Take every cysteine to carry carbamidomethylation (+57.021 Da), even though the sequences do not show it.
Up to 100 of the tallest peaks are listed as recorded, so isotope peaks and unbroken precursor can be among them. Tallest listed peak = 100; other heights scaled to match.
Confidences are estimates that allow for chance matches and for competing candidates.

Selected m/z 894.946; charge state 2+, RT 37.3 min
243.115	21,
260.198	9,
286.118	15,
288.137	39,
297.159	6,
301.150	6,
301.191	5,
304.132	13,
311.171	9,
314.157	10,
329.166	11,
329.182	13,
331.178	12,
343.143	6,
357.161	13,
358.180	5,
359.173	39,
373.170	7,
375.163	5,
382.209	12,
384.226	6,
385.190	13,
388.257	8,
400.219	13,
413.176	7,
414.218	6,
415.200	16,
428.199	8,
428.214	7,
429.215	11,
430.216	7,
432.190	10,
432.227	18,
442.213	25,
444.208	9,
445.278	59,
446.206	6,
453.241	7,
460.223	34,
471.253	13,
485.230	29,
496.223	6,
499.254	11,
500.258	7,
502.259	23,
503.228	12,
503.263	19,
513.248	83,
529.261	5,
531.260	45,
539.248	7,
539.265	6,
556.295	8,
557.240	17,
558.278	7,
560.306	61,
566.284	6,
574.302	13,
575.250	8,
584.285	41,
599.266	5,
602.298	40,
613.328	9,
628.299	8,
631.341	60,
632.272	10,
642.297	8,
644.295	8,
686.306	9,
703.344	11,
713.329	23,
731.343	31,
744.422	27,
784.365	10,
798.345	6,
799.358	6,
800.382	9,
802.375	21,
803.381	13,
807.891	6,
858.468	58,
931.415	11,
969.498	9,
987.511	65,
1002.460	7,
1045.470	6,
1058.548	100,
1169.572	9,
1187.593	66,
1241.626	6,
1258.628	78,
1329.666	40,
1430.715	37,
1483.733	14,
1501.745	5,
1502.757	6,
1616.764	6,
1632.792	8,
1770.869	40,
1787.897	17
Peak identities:
- 1058.548: y10
- 513.248: b6-H2O
- 1258.628: y12
- 1187.593: y11
- 987.511: y9
- 560.306: y5
- 631.341: y6
- 445.278: y4
- 858.468: y8
- 531.260: b6
- 584.285: b7-H2O
- 1329.666: y13
- 602.298: b7
- 288.137: b3
- 359.173: b4
- 1430.715: y14
- 460.223: b5
- 731.343: b8
- 744.422: y7
- 442.213: b5-H2O
- 713.329: b8-H2O
- 802.375: b9
- 503.263: a6
- 432.227: a5
- 1483.733: y15-H2O
- 574.302: a7
- 803.381: b9 isotope
- 304.132: internal-MAT
- 331.178: a4
- 931.415: b10
- 703.344: a8
- 784.365: b9-H2O
- 260.198: y2
- 1169.572: y11-H2O
- 969.498: y9-H2O
- 613.328: y6-H2O
- 388.257: y3
- 1632.792: y16
- 428.214: internal-AENL
- 373.170: internal-TAAE
- 1045.470: b11
- 1502.757: y15 isotope
- 807.891: y16-H2O^2+
- 1501.745: y15
Sequence: GVMATAAEAENLADGQLK (99%)
Chemical formula: C74H125N21O28S
Monoisotopic mass: 1787.8724 Da
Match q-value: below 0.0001
Taxon: Caulobacter vibrioides
Observed mass: 1787.877 Da
Order not shown by the fragments: G1-V2, L17-K18

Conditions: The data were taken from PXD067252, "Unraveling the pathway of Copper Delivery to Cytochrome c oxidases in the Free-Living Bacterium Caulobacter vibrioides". The analysed material came from Caulobacter vibrioides NA1000. Sample details: strain: NA1000; material: whole cells. The digesting enzyme was trypsin. The data come from timsTOF Pro.